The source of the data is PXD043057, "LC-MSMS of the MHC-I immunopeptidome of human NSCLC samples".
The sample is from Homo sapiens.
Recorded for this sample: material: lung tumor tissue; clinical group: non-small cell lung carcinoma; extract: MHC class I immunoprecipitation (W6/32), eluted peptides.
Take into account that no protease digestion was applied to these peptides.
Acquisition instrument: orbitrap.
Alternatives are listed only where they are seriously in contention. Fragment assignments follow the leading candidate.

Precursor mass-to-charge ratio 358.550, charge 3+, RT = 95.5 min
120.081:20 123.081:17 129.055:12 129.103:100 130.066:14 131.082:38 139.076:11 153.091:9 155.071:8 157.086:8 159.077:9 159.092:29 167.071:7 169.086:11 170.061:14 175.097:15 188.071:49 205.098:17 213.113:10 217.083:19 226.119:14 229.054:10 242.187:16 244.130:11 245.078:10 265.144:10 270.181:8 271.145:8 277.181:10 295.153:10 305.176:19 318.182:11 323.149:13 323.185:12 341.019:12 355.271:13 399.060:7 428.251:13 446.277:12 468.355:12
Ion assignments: 205.098 = y1 +W; 318.182 = y2 +I; 446.277 = y3 +K; 159.077 = b2 +SA; 131.082 = a2; 159.092 = immonium W
Peptide: SADKLIKIW
Confidence: 0.99
Lower-ranked matches: none close
Mods: none | Bonds covered: 4 of 8 | Protein: WD repeat-containing protein 5 (WDR5, P61964) | Species: Homo sapiens | Precursor neutral mass: 1072.628 Da